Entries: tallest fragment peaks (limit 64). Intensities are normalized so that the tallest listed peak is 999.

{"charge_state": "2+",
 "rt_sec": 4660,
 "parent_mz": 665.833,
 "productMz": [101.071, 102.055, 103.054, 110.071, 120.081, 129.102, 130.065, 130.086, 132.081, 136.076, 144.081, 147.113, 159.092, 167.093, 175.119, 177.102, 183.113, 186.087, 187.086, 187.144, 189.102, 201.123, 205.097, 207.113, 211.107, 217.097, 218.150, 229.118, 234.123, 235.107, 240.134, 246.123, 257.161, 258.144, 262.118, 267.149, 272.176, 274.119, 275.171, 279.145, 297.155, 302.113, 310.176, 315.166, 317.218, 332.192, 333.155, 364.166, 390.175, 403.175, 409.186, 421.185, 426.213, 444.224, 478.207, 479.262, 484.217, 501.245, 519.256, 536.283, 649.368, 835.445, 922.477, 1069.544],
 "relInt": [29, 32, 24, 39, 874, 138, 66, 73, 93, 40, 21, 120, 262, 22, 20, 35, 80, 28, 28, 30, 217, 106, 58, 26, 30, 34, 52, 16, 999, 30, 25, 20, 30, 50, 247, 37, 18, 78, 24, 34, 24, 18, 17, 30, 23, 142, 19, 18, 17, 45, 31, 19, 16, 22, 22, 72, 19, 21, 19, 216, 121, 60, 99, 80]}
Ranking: {"[Carbamidomethyl]-GFFSWLGFGQK": 0.70}
Precursor neutral mass: 1329.651 Da
Ion assignments:
234.123	a2
120.081	immonium F
159.092	immonium W
262.118	b2
536.283	y5
332.192	y3
129.102	y1-H2O
649.368	y6
147.113	y1
922.477	y8
1069.544	y9
274.119	SW internal
130.086	y1-NH3
479.262	y4
835.445	y7
205.097	GF internal
258.144	y2-NH3
403.175	FSW-H2O internal
177.102	GF-CO internal
217.097	FS-H2O internal
409.186	b3
235.107	FS internal
257.161	y2-H2O
315.166	y3-NH3
101.071	immonium Q
186.087	GQ internal
207.113	FS-CO internal
275.171	y2
478.207	b4-H2O
444.224	SWLG internal
246.123	SW-CO internal
333.155	FGQ internal
421.185	FSW internal
519.256	y5-NH3
390.175	GFGQ internal

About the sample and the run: This one is from Escherichia coli. The digest was prepared with trypsin. MS/MS on Q Exactive, fragmentation by HCD.